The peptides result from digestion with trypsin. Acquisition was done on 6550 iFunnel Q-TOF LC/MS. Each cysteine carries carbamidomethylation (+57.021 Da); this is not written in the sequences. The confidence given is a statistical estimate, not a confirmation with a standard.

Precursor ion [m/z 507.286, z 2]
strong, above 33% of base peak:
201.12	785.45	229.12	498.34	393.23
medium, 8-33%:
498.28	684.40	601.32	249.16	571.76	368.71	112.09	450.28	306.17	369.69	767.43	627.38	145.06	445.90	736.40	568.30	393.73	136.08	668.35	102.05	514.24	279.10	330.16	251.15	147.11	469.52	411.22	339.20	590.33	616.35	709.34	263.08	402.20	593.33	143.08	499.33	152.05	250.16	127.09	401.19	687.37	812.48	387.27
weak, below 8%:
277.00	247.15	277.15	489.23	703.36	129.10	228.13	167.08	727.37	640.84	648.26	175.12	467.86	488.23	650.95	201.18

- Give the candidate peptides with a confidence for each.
  DITGEPLIR
Conf.: 99%

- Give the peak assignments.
  102.05 immonium E, 112.09 immonium R-NH3, 175.12 y1, 201.12 a2, 229.12 b2, 330.16 b3, 498.28 prec-H2O^2+, 498.34 y4, 627.38 y5, 684.40 y6, 767.43 y7-H2O, 785.45 y7

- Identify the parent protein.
  Adenylate kinase 2, mitochondrial (AK2, P54819), residues 166 to 174.

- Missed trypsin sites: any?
  None were missed.